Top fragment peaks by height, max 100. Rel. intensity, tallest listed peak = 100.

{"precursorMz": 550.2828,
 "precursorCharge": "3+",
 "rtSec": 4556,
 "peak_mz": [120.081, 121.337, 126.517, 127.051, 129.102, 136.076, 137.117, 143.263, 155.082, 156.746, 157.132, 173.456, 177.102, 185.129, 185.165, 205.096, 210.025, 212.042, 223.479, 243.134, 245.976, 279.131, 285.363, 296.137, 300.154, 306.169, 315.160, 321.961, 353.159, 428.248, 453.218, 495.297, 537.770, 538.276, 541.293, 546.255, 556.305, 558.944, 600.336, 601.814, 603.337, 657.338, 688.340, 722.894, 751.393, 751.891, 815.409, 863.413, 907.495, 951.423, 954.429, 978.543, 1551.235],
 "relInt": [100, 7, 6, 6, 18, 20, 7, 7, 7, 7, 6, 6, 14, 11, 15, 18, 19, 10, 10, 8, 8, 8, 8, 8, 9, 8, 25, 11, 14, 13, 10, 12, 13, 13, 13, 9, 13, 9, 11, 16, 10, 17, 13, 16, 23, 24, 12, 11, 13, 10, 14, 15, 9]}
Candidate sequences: {"FGLESHAHTIQIC(+57.02)K(+8.01)": "99%"}
Modifications: carbamidomethylation on C13 and a heavy SILAC label on K14; Chemical formula: C66[13C]6H113N19[15N]2O21S; Calculated mass: 1647.8283 Da; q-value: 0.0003; Neutral mass: 1647.827 Da
Assigned peaks:
* 120.081 = imm(F)
* 137.117 = y1-H2O
* 177.102 = a2
* 205.096 = b2
* 296.137 = internal SHA
* 315.160 = y2
* 428.248 = y3
* 538.276 = b10-H2O++
* 556.305 = y4
* 601.814 = y10++
* 657.338 = y11-H2O++
* 722.894 = y12++
* 751.393 = y13++
* 751.891 = y13++ isotope
* 907.495 = y7
* 978.543 = y8

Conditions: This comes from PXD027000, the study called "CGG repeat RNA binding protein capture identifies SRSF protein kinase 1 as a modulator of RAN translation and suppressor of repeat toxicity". Organism: Homo sapiens. Conditions of this sample: strain: HEK293T; material: cells; extract: FLAG pull-down of PP7-tagged RNA. Peptides were produced with trypsin as the protease. The instrument in this experiment was Orbitrap Fusion; ions were fragmented by HCD.